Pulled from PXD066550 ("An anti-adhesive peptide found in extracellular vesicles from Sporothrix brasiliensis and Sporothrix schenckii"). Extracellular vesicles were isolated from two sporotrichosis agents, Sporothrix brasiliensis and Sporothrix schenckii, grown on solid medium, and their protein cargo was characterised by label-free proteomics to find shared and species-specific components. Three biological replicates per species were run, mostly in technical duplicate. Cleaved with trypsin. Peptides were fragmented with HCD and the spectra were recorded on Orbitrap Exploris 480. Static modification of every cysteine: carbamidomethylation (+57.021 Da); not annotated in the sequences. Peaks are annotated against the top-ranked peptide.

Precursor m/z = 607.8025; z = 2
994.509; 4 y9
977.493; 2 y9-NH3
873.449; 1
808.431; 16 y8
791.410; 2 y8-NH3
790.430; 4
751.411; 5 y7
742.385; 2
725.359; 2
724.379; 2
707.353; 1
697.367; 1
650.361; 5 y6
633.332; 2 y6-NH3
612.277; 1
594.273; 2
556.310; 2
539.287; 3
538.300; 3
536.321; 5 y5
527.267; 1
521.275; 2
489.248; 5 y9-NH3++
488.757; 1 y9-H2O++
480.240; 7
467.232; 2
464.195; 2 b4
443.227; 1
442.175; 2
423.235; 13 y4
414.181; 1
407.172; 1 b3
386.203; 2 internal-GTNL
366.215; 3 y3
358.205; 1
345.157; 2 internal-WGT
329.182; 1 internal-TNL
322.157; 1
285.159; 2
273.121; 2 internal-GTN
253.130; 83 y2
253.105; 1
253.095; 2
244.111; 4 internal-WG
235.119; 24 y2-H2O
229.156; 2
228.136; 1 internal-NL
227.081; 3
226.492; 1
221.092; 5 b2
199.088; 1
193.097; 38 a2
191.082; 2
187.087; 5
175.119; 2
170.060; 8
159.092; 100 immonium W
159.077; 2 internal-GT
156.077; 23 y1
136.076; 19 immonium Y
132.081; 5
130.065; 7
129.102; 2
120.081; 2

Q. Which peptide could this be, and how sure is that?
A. GYWGTNLGLPH 99%

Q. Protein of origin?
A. Small ribosomal subunit protein uS5 (RPS2, A0ABP0BII4, Sporothrix eucalyptigena), residues 154 to 164 (other genes whose proteins hold it: 1).

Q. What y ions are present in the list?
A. y1, y2, y3, y4, y5, y6, y7, y8 and y9.

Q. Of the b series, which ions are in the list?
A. b2, b3 and b4.

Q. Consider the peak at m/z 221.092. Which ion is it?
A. The peak at m/z 221.092 is assigned to b2, which represents the first 2 residues (GY), charge 1+.